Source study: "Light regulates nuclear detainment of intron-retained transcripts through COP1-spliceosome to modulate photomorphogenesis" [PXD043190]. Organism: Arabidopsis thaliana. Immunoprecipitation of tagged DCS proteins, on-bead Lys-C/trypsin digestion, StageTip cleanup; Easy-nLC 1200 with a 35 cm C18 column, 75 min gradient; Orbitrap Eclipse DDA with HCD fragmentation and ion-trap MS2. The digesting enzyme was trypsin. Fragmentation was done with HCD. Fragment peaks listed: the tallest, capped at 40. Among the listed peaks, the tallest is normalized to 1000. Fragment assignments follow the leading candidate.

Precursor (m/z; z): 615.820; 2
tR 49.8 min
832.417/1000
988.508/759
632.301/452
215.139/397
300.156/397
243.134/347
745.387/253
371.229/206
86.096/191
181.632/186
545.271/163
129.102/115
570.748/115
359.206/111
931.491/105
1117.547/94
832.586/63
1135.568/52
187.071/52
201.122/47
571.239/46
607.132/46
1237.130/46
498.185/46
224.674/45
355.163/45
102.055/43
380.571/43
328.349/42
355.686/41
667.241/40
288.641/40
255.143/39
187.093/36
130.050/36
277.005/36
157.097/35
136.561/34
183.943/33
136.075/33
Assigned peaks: 359.206 -> y3 +SPR, 545.271 -> y5 +GE, 632.301 -> y6 +S, 745.387 -> y7 +L, 832.417 -> y8 +S, 931.491 -> y9 +V, 988.508 -> y10 +G, 1117.547 -> y11 +E, 243.134 -> b2 +LE, 300.156 -> b3 +G, 255.143 -> y2-NH3, 215.139 -> a2, 129.102 -> internal GV-CO, 157.097 -> internal GV, 187.071 -> internal EG, 201.122 -> internal SL, 86.096 -> imm(L/I), 102.055 -> imm(E)
Peptide candidates:
1. LEGVSLSGESPR - very strong
Modified residues: none | Elemental formula: C51H87N15O20 | Calculated mass: 1229.6252 Da | Matched intensity: 78% | Bonds covered: 8 of 11 | Observed mass: 1229.625 Da | Residues whose order the peaks leave open: G8-E9, S10-R12